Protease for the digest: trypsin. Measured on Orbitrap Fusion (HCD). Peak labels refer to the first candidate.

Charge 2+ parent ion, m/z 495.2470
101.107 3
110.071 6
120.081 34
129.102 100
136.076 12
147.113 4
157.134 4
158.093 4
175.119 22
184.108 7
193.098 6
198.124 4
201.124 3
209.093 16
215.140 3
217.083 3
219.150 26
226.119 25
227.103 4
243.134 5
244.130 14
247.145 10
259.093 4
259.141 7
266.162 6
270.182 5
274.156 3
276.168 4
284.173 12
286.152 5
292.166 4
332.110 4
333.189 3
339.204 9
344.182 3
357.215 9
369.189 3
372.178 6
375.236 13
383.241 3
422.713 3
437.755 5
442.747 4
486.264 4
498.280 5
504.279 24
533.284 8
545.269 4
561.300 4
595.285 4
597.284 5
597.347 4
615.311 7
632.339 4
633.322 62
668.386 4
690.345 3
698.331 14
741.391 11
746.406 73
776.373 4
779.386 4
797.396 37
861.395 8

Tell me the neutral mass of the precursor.
988.479 Da, found by subtracting 1.00728 from the m/z and multiplying the difference by 2.

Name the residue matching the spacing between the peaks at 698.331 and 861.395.
Between the peaks lies a gap of 163.064, matching tyrosine (Y), for which the residue mass is 163.063.

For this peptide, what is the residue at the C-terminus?
It is arginine (R).

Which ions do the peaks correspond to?
y1 +R 175.119 | y4 +FM(+15.99)Q 597.284 | y5 +T 698.331 | y6 +Y 861.395 | b2 +KY 292.166 | y1-NH3 158.093 | y2-NH3 286.152 | y4-CH4SO 533.284 | y6-CH4SO 797.396 | b2-H2O 274.156 | a1 101.107 | F immonium 120.081 | Y immonium 136.076

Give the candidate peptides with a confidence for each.
KYTFM(+15.99)QR, probability 0.99
Probable second peptide in the scan: DKLEEVTR (2+), giving b2 244.130 | y2 276.168 | b3 357.215 | y3 375.236 | y4 504.279 | y5 633.322 | y6 746.406